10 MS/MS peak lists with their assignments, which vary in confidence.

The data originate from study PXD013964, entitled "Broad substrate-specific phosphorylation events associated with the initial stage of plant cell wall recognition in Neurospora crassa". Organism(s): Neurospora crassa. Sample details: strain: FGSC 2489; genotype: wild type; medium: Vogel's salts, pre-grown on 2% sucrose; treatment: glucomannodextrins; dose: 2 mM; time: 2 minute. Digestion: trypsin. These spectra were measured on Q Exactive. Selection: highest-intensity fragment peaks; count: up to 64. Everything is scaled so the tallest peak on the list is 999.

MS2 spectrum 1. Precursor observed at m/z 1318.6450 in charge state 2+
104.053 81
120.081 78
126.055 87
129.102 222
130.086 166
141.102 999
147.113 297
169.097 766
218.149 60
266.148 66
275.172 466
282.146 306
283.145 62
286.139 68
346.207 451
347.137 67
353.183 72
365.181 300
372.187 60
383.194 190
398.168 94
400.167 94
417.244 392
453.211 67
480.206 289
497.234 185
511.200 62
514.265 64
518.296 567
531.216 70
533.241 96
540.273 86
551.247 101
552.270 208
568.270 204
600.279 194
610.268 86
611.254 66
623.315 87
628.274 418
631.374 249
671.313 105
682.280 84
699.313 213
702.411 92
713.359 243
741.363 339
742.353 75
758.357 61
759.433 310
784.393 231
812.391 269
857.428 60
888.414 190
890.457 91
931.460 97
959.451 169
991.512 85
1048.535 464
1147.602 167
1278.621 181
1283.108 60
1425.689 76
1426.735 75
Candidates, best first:
1. APPSTNMLFSYFMVGTMGAITAAGAK selected as M+2 | 99%
Assigned peaks: y(1) = 147.11; y(2) = 218.15; y(3) = 275.17; y(4) = 346.21; y(5) = 417.24; y(6) = 518.30; y(7) = 631.37; y(8) = 702.41; y(9) = 759.43; y(11) = 991.51; y(12) = 1048.54; y(13) = 1147.60; y(15)++ = 713.36; b(2) = 169.10; b(3) = 266.15; b(4) = 353.18; b(6) = 568.27; b(7) = 699.31; b(8) = 812.39; b(9) = 959.45; y(1)-H2O = 129.10; y(1)-NH3 = 130.09; b(6)-NH3 = 551.25; b(7)-NH3 = 682.28; a(2) = 141.10; a(6) = 540.27; a(7) = 671.31; a(9) = 931.46; internal PPS = 282.15; internal PST = 286.14; internal TNM = 347.14; internal PPST = 383.19; internal FSY = 398.17; internal PPSTN = 497.23; internal PPSTNM = 628.27; imm. M = 104.05; imm. F = 120.08

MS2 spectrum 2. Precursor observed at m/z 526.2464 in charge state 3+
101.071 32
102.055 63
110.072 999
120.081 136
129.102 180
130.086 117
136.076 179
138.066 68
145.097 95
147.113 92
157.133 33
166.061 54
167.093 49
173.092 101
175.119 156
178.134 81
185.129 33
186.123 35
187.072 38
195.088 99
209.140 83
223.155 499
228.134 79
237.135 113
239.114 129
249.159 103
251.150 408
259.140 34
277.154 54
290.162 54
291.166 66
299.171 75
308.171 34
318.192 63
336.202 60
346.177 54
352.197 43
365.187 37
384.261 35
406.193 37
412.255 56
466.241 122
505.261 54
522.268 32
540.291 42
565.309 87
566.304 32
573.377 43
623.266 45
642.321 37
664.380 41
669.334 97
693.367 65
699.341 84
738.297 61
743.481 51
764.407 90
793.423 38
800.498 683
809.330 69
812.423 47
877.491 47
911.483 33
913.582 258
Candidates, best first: not identified

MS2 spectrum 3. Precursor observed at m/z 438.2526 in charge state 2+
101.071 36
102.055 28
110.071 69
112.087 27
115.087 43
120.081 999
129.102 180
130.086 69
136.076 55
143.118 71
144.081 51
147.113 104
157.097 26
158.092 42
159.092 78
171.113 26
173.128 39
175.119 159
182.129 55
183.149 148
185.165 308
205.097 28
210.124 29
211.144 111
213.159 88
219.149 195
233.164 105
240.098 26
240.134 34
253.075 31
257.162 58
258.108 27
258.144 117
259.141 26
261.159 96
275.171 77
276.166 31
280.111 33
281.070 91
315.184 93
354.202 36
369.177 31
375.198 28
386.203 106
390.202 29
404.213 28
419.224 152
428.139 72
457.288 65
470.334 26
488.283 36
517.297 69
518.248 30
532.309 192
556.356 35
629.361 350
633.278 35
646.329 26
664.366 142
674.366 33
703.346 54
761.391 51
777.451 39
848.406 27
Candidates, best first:
1. VFPLE(+14.02)TR | 90%
Assigned peaks: y(1) = 175.12; y(2) = 276.17; y(3) = 419.22; y(4) = 532.31; y(5) = 629.36; y(5)++ = 315.18; y(1)-NH3 = 158.09; y(2)-NH3 = 259.14; y(4)-NH3++ = 258.14; a(2) = 219.15; internal PL-CO = 183.15; internal PL = 211.14; internal PLE(+14.02) = 354.20; imm. R-NH3 = 112.09; imm. F = 120.08

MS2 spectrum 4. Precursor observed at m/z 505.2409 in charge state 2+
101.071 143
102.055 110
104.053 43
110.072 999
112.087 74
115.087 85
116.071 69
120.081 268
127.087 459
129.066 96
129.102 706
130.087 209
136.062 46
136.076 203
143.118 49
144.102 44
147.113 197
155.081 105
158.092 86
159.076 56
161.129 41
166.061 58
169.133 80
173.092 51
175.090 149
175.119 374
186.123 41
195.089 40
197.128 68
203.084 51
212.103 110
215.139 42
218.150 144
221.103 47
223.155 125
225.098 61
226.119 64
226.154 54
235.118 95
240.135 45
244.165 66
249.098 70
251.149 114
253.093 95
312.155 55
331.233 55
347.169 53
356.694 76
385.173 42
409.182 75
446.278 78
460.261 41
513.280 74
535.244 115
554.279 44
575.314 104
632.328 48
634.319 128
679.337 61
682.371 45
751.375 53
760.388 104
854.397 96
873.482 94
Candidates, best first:
1. GPGYVSSGER selected as M+1 | 99%
Assigned peaks: y(1) = 175.12; y(5) = 535.24; y(6) = 634.32; y(8) = 854.40; b(2) = 155.08; b(3) = 212.10; y(1)-NH3 = 158.09; a(2) = 127.09; imm. E = 102.06; imm. R-NH3 = 112.09; imm. Y = 136.08

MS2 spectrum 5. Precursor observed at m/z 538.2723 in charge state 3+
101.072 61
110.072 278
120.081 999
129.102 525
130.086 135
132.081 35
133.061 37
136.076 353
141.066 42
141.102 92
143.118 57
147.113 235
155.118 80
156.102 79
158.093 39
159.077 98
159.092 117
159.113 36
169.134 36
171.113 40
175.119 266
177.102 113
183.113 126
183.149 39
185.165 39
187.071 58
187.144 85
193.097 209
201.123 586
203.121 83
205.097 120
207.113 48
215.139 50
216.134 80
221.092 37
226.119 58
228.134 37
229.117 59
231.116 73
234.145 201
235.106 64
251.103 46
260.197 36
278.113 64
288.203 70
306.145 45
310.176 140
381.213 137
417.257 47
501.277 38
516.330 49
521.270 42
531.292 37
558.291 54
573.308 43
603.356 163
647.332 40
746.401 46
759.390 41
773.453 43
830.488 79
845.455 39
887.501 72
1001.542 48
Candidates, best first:
1. FGSGFDNGGGLSVNKR selected as M+1 | 99%
Assigned peaks: y(1) = 175.12; y(3) = 417.26; y(4) = 516.33; y(5) = 603.36; y(7) = 773.45; y(8) = 830.49; y(9) = 887.50; y(10) = 1001.54; y(10)++ = 501.28; b(2) = 205.10; y(1)-NH3 = 158.09; a(2) = 177.10; internal GGL = 228.13; imm. F = 120.08

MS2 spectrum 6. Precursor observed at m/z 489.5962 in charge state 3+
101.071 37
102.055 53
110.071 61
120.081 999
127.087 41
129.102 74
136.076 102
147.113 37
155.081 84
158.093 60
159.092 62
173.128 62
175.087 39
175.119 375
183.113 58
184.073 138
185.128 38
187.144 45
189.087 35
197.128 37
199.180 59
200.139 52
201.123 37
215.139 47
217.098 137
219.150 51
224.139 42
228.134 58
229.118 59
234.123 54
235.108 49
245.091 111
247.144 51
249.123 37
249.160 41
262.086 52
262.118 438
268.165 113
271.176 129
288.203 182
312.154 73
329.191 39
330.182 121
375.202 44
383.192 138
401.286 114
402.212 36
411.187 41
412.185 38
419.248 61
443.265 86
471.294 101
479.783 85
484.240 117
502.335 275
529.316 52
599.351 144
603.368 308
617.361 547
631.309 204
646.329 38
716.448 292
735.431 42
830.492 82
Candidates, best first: none found

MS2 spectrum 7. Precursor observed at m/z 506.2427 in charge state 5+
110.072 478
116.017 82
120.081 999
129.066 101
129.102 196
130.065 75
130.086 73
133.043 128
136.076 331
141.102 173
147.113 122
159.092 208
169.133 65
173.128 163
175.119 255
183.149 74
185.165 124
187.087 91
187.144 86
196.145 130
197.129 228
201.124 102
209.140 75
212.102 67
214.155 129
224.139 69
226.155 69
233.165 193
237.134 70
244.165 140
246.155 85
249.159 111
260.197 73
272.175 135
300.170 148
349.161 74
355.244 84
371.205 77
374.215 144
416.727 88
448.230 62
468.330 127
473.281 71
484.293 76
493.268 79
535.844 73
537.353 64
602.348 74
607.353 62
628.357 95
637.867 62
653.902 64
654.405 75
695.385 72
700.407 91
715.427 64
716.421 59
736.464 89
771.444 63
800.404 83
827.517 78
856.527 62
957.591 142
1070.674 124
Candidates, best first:
1. LWVDGC(+57.02)FDFFHHGHAGAVVQAR selected as M+1 | 90%
Assigned peaks: y(1) = 175.12; y(2) = 246.16; y(3) = 374.22; y(4) = 473.28; y(7) = 700.41; y(8) = 771.44; b(2) = 300.17; a(2) = 272.18; imm. H = 110.07; imm. F = 120.08; imm. C(cam) = 133.04; imm. W = 159.09

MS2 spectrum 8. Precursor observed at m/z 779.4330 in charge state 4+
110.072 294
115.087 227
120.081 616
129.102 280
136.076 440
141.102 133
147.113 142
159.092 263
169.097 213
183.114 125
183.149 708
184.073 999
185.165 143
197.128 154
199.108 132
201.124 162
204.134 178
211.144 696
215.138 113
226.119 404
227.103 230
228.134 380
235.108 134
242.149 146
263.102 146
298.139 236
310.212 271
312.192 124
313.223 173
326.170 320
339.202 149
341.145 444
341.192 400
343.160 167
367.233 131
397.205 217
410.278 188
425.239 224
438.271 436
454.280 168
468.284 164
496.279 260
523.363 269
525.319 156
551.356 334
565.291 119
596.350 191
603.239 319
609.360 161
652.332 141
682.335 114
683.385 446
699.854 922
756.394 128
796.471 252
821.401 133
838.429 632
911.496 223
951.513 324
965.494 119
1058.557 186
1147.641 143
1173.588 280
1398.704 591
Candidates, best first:
1. APEVVLNDLITPLVGALPQDFDLSAALHGK selected as M+1 | 99%
Assigned peaks: y(1) = 147.11; y(2) = 204.13; y(3) = 341.19; y(4) = 454.28; y(5) = 525.32; y(6) = 596.35; y(7) = 683.39; y(8) = 796.47; y(9) = 911.50; y(10) = 1058.56; y(11) = 1173.59; y(13) = 1398.70; y(13)++ = 699.85; y(14)++ = 756.39; b(2) = 169.10; b(3) = 298.14; b(4) = 397.21; b(5) = 496.28; b(6) = 609.36; b(8) = 838.43; b(9) = 951.51; y(1)-H2O = 129.10; b(8)-NH3 = 821.40; b(11)-H2O = 1147.64; a(2) = 141.10; a(5) = 468.28; internal LS-H2O = 183.11; internal PL-CO = 183.15; internal IT-H2O = 197.13; internal TP = 199.11; internal LS = 201.12; internal PL = 211.14; internal IT = 215.14; internal PQ = 226.12; internal PE = 227.10; internal LN = 228.13; internal DF-CO = 235.11; internal GAL = 242.15; internal DF = 263.10; internal PLV = 310.21; internal ITP = 312.19; internal PEV = 326.17; internal LPQ = 339.20; internal PQD = 341.15; internal LND = 343.16; internal PLVG = 367.23; internal PEVV = 425.24; internal PLVGA = 438.27; internal PLVGAL = 551.36; internal PQDFD = 603.24; imm. H = 110.07; imm. F = 120.08

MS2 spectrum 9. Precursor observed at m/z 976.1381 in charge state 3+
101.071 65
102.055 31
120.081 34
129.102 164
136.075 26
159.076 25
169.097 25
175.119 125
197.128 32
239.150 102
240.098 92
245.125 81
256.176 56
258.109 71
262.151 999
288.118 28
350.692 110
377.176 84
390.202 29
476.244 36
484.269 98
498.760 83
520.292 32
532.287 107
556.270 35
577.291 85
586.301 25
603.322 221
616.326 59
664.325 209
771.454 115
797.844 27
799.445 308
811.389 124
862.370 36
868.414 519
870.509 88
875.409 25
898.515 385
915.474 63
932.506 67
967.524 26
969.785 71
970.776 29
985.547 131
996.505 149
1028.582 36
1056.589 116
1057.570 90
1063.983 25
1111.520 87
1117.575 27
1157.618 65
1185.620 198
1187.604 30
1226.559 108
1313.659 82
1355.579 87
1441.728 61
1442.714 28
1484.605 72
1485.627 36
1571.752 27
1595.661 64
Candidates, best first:
1. VRFEAPVVSAEQQEEDDKGFSTVDSR selected as M+1 | 98%
Assigned peaks: y(1) = 175.12; y(2) = 262.15; y(3) = 377.18; y(4) = 476.24; y(5) = 577.29; y(6) = 664.33; y(7) = 811.39; y(8) = 868.41; y(9) = 996.51; y(9)++ = 498.76; y(10) = 1111.52; y(10)++ = 556.27; y(11) = 1226.56; y(19)++ = 1063.98; b(2) = 256.18; b(4) = 532.29; b(5) = 603.32; b(6)++ = 350.69; b(7) = 799.45; b(8) = 898.52; b(9) = 985.55; b(10) = 1056.59; b(11) = 1185.62; b(13) = 1441.73; y(2)-NH3 = 245.13; y(14)-NH3 = 1595.66; y(14)-H2O++ = 797.84; y(15)-NH3++ = 862.37; b(2)-NH3 = 239.15; b(2)-NH3++ = 120.08; b(5)-NH3 = 586.30; b(9)-H2O = 967.52; b(9)-H2O++ = 484.27; a(7) = 771.45; a(10) = 1028.58; precursor-H2O+++ = 969.79; internal SA = 159.08; internal AP = 169.10; internal PV = 197.13; internal EQ-H2O = 240.10; internal EQ = 258.11; internal SAE = 288.12; imm. Q = 101.07; imm. E = 102.06

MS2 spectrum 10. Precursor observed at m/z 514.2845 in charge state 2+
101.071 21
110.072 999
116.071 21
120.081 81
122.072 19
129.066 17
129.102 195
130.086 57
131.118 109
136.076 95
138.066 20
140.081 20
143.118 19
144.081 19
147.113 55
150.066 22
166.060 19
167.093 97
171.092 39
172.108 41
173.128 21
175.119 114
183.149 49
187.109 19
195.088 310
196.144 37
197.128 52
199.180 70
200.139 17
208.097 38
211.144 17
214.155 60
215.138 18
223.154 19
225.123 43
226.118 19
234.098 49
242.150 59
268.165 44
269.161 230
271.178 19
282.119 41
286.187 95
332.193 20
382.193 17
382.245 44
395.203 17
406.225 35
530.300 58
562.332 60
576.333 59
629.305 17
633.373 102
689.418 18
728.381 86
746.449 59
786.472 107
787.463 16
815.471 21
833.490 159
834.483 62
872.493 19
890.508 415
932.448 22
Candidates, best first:
1. HGSLAYLPR(+14.02) | 80%
Assigned peaks: y(2) = 286.19; y(4) = 562.33; y(5) = 633.37; y(6) = 746.45; y(7) = 833.49; y(8) = 890.51; b(2) = 195.09; b(3) = 282.12; b(4) = 395.20; b(6) = 629.31; y(1)-NH3 = 172.11; y(2)-NH3 = 269.16; y(3)-NH3 = 382.25; y(7)-H2O = 815.47; y(8)-H2O = 872.49; a(2) = 167.09; internal LP-CO = 183.15; internal LP = 211.14; imm. H = 110.07; imm. Y = 136.08